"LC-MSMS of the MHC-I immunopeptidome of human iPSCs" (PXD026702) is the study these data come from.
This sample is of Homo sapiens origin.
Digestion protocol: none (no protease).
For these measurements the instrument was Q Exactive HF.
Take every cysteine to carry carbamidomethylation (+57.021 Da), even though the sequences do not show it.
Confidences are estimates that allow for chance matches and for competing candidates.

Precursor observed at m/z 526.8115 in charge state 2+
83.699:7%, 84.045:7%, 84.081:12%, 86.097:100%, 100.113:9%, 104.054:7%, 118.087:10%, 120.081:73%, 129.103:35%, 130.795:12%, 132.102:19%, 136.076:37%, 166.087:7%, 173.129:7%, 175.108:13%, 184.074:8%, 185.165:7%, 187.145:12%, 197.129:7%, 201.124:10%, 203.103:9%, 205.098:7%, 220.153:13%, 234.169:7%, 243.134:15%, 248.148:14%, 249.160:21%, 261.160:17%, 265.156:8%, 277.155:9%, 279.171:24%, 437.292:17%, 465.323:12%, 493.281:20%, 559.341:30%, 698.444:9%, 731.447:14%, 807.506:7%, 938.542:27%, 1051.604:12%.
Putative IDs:
1. KLFTQIFGV (prob. 0.90)
Precursor mass error: +1.7 ppm | Matched intensity: 33% | Cleavages seen: 3 of 8 | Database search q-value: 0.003 | From protein: DNA-directed DNA/RNA polymerase mu (POLM, Q9NP87) | Position in protein: 238-246 | Order taken from the database: K1-I6
Peak labels: y(1) (118.087), y(2) (175.108), b(6) (731.447), Imm-Q-NH3 (84.045), Imm-K-NH3 (84.081), Imm-L/I (86.097), Imm-F (120.081)